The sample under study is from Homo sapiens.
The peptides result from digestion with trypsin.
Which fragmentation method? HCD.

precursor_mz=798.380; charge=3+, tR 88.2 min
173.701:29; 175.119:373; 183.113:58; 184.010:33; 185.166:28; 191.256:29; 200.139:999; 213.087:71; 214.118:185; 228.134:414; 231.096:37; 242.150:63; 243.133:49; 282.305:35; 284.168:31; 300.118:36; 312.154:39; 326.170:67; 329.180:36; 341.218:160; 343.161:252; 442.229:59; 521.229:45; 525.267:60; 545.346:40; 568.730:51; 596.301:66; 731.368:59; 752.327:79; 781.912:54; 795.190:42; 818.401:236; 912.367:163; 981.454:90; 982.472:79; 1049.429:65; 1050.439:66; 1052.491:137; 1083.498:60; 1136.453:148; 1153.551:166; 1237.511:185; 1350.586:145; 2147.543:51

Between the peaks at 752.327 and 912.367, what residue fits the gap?
The two peaks differ by 160.040; this matches cysteine (C) with carbamidomethylation, residue mass 160.031.

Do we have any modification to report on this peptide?
Yes. Modification(s): carbamidomethylation on C14.

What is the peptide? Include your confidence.
NILQSETEKLTSHC[+57.0215]FEWDR (confidence 99%)

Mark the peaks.
175.119,y1
200.139,a2
213.087,internal-ET-H2O
228.134,b2
231.096,internal-ET
242.150,internal-LQ
329.180,internal-LQS
341.218,b3
568.730,y8 2+
752.327,y5
912.367,y6
1049.429,y7
1050.439,y7 iso1
1052.491,b17 2+
1083.498,y17 2+
1136.453,y8
1237.511,y9
1350.586,y10

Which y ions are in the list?
y1, y5, y6, y7, y8, y9, y10 and y17.